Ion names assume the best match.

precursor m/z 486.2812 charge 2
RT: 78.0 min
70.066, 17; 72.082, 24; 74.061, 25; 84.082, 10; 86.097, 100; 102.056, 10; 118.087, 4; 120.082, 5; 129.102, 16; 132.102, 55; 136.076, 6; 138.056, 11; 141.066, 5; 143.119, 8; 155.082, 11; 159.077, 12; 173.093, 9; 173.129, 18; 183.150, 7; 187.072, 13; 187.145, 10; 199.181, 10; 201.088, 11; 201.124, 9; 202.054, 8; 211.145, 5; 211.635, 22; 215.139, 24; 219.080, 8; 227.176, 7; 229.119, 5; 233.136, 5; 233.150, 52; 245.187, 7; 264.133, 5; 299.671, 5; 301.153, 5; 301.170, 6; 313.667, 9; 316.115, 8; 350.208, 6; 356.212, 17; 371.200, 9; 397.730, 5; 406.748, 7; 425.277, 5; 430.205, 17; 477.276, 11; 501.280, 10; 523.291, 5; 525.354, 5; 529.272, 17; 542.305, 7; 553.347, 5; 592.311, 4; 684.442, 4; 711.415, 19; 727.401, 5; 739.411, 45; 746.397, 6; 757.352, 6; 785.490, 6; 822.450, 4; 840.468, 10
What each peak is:
imm. P 70.066
imm. V 72.082
imm. T 74.061
imm. L/I 86.097
imm. E 102.056
y1 132.102
a2 159.077
int. PL-CO 183.150
b2 187.072
int. PL 211.145
y2-H2O 215.139
y2 233.150
b6^2 313.667
y4-H2O 425.277
b4 430.205
p-H2O^2 477.276
a5 501.280
b5 529.272
a7 711.415
b7 739.411
y7 785.490
b8-H2O 822.450
Rank 1: GESRVPLTL
Reliability: very strong
Mods: none | Formula: C42H74N12O14 | Calculated monoisotopic mass: 970.5447 Da | Matched intensity: 59% | Cleavages seen: 6 of 8 | Protein match: Zinc finger and BTB domain-containing protein 2 (ZBTB2, Q8N680) | Protein positions: 287-295 | Organism: Homo sapiens | Neutral mass: 970.548 Da

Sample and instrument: Sample organism: Homo sapiens. Recorded for this sample: strain: HAP1; material: cultured cells; extract: HLA class I immunopeptides (W6/32 immunoprecipitation). The peptides under study were measured in the absence of a protease digestion step. The peptide ions were fragmented by HCD; the mass spectrometer was Q Exactive HF.